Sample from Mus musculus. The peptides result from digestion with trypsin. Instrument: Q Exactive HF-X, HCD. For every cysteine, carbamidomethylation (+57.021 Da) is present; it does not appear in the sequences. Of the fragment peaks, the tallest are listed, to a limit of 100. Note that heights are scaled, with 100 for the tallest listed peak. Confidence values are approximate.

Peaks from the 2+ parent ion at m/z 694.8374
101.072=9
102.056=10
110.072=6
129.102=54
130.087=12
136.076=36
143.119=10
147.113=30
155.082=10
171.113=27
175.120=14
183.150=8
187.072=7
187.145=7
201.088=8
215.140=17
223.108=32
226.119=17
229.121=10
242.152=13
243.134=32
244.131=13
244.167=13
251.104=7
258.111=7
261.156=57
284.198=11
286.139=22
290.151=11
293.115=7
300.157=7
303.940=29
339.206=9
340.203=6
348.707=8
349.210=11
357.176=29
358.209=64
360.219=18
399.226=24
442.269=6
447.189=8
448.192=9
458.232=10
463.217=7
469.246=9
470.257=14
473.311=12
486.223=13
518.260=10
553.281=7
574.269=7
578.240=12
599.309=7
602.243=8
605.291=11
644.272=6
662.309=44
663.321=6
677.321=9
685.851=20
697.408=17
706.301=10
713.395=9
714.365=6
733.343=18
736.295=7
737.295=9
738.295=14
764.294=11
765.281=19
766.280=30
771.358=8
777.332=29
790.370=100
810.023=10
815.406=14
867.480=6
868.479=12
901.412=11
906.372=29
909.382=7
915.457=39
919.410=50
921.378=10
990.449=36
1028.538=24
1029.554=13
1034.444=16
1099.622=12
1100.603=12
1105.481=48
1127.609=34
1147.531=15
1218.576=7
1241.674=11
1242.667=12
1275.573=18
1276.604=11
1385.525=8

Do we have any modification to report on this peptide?
No reportable modification.

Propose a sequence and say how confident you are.
IGLDAEGAGSGNAEK - confident

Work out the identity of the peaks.
immonium E at 102.056, y1-H2O at 129.102, y1-NH3 at 130.087, a2 at 143.119, y1 at 147.113, b2 at 171.113, internal-AEG at 258.111, b3 at 284.198, internal-GLD at 286.139, internal-LDA at 300.157, internal-GLDA at 357.176, b4 at 399.226, a5 at 442.269, b5 at 470.257, y5 at 518.260, b6 at 599.309, y6 at 605.291, y7 at 662.309, y8 at 733.343, y9 at 790.370, y10-H2O at 901.412, y10 at 919.410, y11 at 990.449, y12 at 1105.481, y13 at 1218.576, y14 at 1275.573

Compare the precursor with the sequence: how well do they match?
Theoretical m/z 694.8362; mass error +1.7 ppm.